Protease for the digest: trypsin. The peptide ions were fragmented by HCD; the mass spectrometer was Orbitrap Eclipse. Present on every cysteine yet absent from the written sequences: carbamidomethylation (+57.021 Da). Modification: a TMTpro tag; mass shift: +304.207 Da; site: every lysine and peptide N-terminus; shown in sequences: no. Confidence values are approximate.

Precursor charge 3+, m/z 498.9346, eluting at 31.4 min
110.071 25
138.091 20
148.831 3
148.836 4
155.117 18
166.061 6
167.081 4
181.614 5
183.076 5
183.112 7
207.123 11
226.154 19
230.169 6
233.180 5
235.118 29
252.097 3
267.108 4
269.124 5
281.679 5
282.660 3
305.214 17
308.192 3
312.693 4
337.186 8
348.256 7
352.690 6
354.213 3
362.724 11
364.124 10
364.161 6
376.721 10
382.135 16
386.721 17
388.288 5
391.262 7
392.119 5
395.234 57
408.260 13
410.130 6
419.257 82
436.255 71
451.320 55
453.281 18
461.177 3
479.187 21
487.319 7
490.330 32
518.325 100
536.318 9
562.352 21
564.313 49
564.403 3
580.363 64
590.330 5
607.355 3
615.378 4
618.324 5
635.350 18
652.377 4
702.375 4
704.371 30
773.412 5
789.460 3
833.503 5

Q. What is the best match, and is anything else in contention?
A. MQAS(+79.97)IEK (prob. 99%)

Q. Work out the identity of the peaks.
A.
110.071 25 ?
138.091 20 ?
148.831 3 ?
148.836 4 ?
155.117 18 ?
166.061 6 ?
167.081 4 ?
181.614 5 ?
183.076 5 ?
183.112 7 ?
207.123 11 ?
226.154 19 ?
230.169 6 ?
233.180 5 ?
235.118 29 ?
252.097 3 ?
267.108 4 ?
269.124 5 ?
281.679 5 y2-H2O^2
282.660 3 ?
305.214 17 cleaved tag
308.192 3 ?
312.693 4 ?
337.186 8 ?
348.256 7 ?
352.690 6 ?
354.213 3 ?
362.724 11 ?
364.124 10 ?
364.161 6 ?
376.721 10 ?
382.135 16 ?
386.721 17 ?
388.288 5 ?
391.262 7 ?
392.119 5 int(S(+79.97)IE-H2O)
395.234 57 ?
408.260 13 a1
410.130 6 int(S(+79.97)IE)
419.257 82 ?
436.255 71 b1
451.320 55 y1
453.281 18 ?
461.177 3 ?
479.187 21 ?
487.319 7 ?
490.330 32 ?
518.325 100 ?
536.318 9 a2
562.352 21 y2-H2O
564.313 49 b2
564.403 3 ?
580.363 64 y2
590.330 5 ?
607.355 3 a3
615.378 4 ?
618.324 5 b3-NH3
635.350 18 b3
652.377 4 ?
702.375 4 ?
704.371 30 b4-H3PO4
773.412 5 ?
789.460 3 ?
833.503 5 y5-H3PO4

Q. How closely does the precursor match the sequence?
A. The theoretical value, m/z 498.9343, yields a relative error of +0.6 ppm.